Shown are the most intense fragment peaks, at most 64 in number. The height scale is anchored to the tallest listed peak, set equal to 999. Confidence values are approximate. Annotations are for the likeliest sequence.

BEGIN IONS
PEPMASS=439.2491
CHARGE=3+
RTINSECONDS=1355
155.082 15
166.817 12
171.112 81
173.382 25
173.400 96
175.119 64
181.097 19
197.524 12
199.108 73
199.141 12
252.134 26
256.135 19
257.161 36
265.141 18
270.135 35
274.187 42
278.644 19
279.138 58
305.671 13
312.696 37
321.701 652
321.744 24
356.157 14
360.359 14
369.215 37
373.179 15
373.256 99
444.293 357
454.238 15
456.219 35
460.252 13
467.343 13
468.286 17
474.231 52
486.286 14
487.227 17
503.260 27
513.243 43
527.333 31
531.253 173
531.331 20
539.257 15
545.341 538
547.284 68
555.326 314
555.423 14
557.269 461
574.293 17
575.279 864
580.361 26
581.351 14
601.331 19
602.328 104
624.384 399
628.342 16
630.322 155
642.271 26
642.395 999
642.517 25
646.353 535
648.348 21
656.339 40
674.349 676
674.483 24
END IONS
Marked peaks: 642.395: y6 | 575.279: b5 | 674.349: b6 | 321.701: y6++ | 545.341: y5 | 646.353: a6 | 557.269: b5-H2O | 624.384: y6-H2O | 444.293: y4 | 373.256: y3 | 171.112: internal AV | 199.108: internal PT | 547.284: a5 | 175.119: y1 | 279.138: b5-H2O++ | 474.231: b4 | 274.187: y2 | 656.339: b6-H2O | 312.696: y6-H2O++ | 369.215: internal VPTA | 257.161: y2-NH3 | 456.219: b4-H2O | 527.333: y5-H2O | 181.097: internal PT-H2O | 356.157: b3-NH3 | 460.252: internal RTTT
Likeliest peptide: DRTTTVPTAVVR - very strong
Modifications: none | Chemical formula: C55H98N18O19 | Calculated mass: 1314.7256 Da | Mass error: -0.1 ppm | Cleavages seen: 8 of 11 | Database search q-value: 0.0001 | Protein match: Multifunctional 2-oxoglutarate metabolism enzyme (kgd, A0A0D8FS52) | Protein positions: 1187-1198 | Taxon: Ferrimicrobium acidiphilum | Neutral mass: 1314.725 Da

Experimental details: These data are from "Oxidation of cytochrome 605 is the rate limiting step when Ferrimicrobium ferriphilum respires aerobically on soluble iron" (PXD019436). The sample was obtained from Ferrimicrobium acidiphilum DSM 19497. The sample: run type: fraction series; strain: DSM 19497; material: cells; fraction: basic reverse phase fraction 05. For digestion, trypsin was used. Instrument = Orbitrap Fusion; fragmentation = HCD.